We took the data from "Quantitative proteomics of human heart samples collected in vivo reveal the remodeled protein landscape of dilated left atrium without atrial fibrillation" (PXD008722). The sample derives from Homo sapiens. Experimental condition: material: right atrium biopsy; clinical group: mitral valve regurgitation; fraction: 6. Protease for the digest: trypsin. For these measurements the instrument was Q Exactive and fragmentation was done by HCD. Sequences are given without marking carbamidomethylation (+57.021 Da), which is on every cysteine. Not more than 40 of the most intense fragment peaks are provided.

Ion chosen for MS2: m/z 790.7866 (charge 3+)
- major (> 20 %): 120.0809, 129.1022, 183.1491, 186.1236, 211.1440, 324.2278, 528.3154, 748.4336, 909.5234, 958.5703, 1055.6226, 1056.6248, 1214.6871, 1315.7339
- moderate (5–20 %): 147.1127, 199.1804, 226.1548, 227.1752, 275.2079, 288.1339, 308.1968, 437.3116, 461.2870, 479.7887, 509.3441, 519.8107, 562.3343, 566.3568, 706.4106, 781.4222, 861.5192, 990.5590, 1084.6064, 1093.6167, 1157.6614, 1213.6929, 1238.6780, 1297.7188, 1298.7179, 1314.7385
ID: GKPLILEGTFTGTPPISVTWKK
Conf.: very high, 99%
Modifications: none
Molecular formula: C112H180N26O30
Monoisotopic mass: 2369.3359 Da
Share of listed intensity explained: 92%
Cleavages seen: 13 of 21
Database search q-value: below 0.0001
Source protein: Titin (TTN, Q8WZ42)
Residues: 8809-8830
Protein's organism: Homo sapiens
Order not fixed by the main ion series: G1-K2, P3-I5, L6-F10, S17-V18
Fragment assignments: 528.3154 y9²⁺ | 1056.6248 y9 isotope | 1055.6226 y9 | 129.1022 y1-H2O | 958.5703 y8 | 211.1440 internal PL | 120.0809 immonium F | 748.4336 y6 | 324.2278 internal PLI | 1315.7339 b13 | 183.1491 internal PL-CO | 186.1236 b2 | 1214.6871 b12 | 199.1804 internal LI-CO | 479.7887 y8²⁺ | 562.3343 y4 | 1213.6929 y11 | 147.1127 y1 | 227.1752 internal LI | 566.3568 internal PLILE | 1298.7179 b13-H2O isotope | 1157.6614 b11 | 1297.7188 b13-H2O | 275.2079 y2 | 437.3116 internal PLIL | 308.1968 internal PPI | 509.3441 b5 | 861.5192 y7 | 1314.7385 y12 | 461.2870 y3 | 1084.6064 y20-NH3²⁺ | 226.1548 internal KP | 288.1339 internal TW